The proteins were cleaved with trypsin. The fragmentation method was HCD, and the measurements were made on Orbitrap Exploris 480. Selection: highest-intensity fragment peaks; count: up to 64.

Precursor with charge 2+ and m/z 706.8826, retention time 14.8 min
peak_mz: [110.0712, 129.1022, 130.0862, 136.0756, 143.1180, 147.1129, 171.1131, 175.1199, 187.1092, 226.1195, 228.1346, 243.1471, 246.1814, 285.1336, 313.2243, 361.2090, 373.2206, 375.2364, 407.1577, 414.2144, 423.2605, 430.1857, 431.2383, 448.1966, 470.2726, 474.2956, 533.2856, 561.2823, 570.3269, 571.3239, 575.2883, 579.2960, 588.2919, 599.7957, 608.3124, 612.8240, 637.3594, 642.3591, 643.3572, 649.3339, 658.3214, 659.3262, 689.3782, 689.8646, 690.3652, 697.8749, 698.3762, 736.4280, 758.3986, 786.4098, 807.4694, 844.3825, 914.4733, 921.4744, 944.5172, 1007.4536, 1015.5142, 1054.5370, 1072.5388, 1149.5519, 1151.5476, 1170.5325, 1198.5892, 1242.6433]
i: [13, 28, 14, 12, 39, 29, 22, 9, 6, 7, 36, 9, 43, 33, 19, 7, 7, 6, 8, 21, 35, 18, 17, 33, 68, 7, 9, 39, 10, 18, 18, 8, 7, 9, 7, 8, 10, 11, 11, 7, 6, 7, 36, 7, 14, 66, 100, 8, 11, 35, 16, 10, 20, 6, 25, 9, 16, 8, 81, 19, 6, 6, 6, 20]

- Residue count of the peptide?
  Residues: 12.

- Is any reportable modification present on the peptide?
  None to report.

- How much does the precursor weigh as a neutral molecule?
  1411.751 Da. Working: subtract the proton mass 1.00728 from the m/z, then multiply by 2.

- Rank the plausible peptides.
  {"EPNKHAVYLDVK": "99%"}

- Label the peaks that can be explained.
  698.3762 parent-NH3++, 697.8749 parent-H2O++, 246.1814 y2+, 147.1129 y1+, 129.1022 y1-H2O+, 944.5172 y8+, 1149.5519 b10-H2O+, 575.2883 b10-H2O++, 807.4694 y7+, 130.0862 y1-NH3+, 110.0712 immonium H, 136.0756 immonium Y, 642.3591 y11++, 758.3986 b7-H2O+, 637.3594 y5+, 736.4280 y6+, 474.2956 y4+, 659.3262 b6-H2O+, 361.2090 y3+, 588.2919 b5-H2O+, 921.4744 b8-H2O+